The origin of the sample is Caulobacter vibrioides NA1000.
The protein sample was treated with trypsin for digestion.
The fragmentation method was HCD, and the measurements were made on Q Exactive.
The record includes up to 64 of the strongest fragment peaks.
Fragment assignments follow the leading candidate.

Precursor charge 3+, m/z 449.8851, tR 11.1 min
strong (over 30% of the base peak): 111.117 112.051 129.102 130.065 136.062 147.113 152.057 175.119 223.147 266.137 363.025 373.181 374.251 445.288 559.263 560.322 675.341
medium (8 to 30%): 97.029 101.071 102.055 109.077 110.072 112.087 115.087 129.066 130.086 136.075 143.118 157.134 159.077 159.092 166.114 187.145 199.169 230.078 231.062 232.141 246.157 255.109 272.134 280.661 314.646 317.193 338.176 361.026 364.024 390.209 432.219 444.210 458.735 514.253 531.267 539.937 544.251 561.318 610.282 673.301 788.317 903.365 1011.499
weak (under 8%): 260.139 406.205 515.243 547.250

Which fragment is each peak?
ion	m/z
imm R-17	112.087
y1-18	129.102
y1-17	130.086
y1	147.113
imm W	159.092
y4^2	223.147
b2-17	255.109
b2	272.134
y5^2	280.661
y6^2	338.176
b3	373.181
y3	374.251
prec-17^3	444.210
y4	445.288
a4	531.267
b4	559.263
y5	560.322
b5	673.301
y6	675.341
b7	903.365

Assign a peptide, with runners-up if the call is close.
DRTWNDDAARK
Confidence: almost certain, 99%
Other possibilities: nothing close

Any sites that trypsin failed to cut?
The missed-cleavage count is 2, with no cut after R2 and R10.

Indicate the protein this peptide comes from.
Thioredoxin (CCNA_00109, A0A0H3C5Z7), residues 260 to 270.

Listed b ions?
b2, b3, b4, b5 and b7.

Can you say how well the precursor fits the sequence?
The m/z should be 449.8849 in theory, so the error is +0.6 ppm.